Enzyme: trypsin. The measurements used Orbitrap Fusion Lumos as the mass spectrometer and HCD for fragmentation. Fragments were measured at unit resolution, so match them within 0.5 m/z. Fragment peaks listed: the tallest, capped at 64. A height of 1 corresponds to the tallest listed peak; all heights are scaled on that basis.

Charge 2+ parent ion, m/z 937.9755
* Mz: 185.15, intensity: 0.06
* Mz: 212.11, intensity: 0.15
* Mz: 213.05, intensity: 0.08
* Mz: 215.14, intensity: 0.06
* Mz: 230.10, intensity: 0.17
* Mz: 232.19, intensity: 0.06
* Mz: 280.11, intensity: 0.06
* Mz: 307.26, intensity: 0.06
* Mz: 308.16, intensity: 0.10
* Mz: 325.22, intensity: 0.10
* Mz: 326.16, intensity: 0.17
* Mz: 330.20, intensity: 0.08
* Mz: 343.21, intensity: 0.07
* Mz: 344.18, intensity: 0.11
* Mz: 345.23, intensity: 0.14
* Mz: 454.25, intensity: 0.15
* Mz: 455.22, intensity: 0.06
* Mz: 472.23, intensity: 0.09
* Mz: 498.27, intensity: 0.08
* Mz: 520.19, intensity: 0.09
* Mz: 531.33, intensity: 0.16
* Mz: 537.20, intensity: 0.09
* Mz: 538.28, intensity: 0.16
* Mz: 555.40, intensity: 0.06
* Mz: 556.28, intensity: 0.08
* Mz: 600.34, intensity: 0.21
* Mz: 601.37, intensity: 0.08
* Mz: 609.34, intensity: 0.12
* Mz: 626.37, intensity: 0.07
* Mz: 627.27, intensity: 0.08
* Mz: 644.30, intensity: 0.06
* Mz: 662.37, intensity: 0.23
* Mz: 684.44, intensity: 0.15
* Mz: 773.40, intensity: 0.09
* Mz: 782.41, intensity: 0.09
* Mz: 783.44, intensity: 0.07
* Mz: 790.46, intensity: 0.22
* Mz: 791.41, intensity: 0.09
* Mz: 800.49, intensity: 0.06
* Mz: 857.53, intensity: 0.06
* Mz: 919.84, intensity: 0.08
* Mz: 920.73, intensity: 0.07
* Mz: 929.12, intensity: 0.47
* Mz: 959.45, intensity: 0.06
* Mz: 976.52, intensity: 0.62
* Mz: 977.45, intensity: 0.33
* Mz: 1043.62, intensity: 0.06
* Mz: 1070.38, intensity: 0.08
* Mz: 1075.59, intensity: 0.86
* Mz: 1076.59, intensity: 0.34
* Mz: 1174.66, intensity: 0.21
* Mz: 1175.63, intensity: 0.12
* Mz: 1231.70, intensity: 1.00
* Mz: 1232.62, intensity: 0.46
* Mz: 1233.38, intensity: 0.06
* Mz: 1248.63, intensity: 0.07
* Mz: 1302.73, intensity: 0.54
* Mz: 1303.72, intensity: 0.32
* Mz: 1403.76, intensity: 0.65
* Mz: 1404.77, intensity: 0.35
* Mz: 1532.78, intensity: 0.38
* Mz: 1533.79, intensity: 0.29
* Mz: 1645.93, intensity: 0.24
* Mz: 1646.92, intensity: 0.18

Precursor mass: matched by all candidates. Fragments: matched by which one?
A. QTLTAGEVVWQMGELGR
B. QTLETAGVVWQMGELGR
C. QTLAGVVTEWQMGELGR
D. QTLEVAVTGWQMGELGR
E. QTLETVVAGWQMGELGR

(B)
How many b and y ions does each candidate match? 15 for A, 19 for B, 11 for C, 13 for D and 13 for E.

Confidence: 0.99
Peak labels: y2 232.19; y3 345.23; y5 531.33; y6 662.37; y7 790.46; y8 976.52; y9 1075.59; y9²⁺ 538.28; y10 1174.66; y11 1231.70; y12 1302.73; y13 1403.76; y14 1532.78; y15 1645.93; b2 230.10; b3 343.21; b4 472.23; b8 800.49; y2-NH3 215.14; y7-NH3 773.40; y8-NH3 959.45; b2-H2O 212.11; b3-H2O 325.22; b3-NH3 326.16; b4-H2O 454.25; b5-H2O 555.40; b5-NH3 556.28; b6-H2O 626.37; b6-NH3 627.27; b7-NH3 684.44; b8-H2O 782.41; prec-H2O²⁺ 929.12; y7 M+1 791.41; y8 M+1 977.45; y9 M+1 1076.59; y10 M+1 1175.63; y11 M+1 1232.62; y12 M+1 1303.72; y13 M+1 1404.77; y14 M+1 1533.79; y15 M+1 1646.92